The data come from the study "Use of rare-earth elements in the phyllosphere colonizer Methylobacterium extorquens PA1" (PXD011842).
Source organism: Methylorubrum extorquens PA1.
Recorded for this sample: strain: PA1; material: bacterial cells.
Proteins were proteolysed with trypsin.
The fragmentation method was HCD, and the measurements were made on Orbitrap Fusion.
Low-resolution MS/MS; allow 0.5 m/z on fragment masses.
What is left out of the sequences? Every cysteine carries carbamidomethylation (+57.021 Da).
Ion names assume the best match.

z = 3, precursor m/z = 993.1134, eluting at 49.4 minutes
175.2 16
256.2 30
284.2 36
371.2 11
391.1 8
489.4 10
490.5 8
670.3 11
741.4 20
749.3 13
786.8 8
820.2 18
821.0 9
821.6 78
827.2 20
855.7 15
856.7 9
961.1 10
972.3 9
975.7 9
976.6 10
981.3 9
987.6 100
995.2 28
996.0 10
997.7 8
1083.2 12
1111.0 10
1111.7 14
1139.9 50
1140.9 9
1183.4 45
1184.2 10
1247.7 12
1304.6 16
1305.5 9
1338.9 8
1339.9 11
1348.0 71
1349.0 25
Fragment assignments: precursor-H2O^3 (987.6), y33^2 (1348.0), y29^2 (1139.9), y30^2 (1183.4), b2 (284.2), a2 (256.2), b15^2 or y28^3 (741.4), y21^2 (827.2), y22^2 (855.7), b3 (371.2), y7 (489.4), y28^2 (1111.0), b22^2 or y34^3 (961.1), y33-H2O^2 (1338.9)
Suggested sequence: PWSNQSGGGGGPWGRPGGGGGGNGGGPWGGGGGGK
How sure: high, 90%
Modifications: none
Formula: C126H177N45O41
Mass error: +1.2 ppm
Share of listed intensity explained: 54%
Residues whose order the peaks leave open: P1-W2, N4-Q5, G8-W13, R15-W28, G29-K35